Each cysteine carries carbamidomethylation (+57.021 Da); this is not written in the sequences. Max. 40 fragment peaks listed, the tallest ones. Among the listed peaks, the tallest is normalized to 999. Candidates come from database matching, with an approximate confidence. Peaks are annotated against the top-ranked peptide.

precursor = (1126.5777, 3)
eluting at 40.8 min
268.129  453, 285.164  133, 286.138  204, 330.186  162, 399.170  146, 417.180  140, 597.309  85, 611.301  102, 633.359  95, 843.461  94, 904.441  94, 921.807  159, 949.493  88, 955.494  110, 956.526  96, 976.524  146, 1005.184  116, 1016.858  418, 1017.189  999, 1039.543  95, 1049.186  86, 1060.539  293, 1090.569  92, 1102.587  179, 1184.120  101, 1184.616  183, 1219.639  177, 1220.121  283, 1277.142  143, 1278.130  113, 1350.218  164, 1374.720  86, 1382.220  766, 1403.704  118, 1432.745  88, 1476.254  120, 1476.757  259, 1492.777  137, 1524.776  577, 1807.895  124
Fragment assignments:
| m/z | ion |
|---|---|
| 633.359 | y5 |
| 976.524 | y8 +PVM[Oxidation] |
| 1090.569 | y9 +N |
| 1807.895 | y15 |
| 904.441 | y15++ |
| 1102.587 | y19++ |
| 1184.120 | y20++ +Y |
| 1219.639 | y21++ +A |
| 1277.142 | y22++ +D |
| 1382.220 | y24++ +PL |
| 1432.745 | y25++ +T |
| 1476.254 | y26++ +S |
| 1524.776 | y27++ +P |
| 1016.858 | y27+++ |
| 1060.539 | y28+++ +M |
| 330.186 | b3 +VVM |
| 1350.218 | y24-CH4SO++ |
| 1492.777 | y27-CH4SO++ |
| 597.309 | b6-H2O |
| 417.180 | int. MPST |
| 1017.189 | y27+++ M+1 |
| 1184.616 | y20++ M+1 |
| 1476.757 | y26++ M+1 |
Call: VVMPSTPLDAYGLLITACQEKNPVM[Oxidation]FLEPK
ID confidence: 90%
Runners-up: none in contention
Molecular formula: C152H245N35O45S3; Cleavages seen: 13 of 29; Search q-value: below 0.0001; Neutral mass: 3376.711 Da

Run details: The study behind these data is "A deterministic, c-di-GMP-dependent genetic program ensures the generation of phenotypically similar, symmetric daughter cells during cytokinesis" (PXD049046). The material is from Myxococcus xanthus. Sample details: material: cells; treatment: biotin 100 µM and cephalexin 35 µg/ml; time: 4 h; medium: 1% CTT liquid medium; extract: streptavidin enrichment of biotinylated proteins, on-bead tryptic digest. Digest: trypsin. Spectra were recorded on Orbitrap Exploris 480 using HCD fragmentation.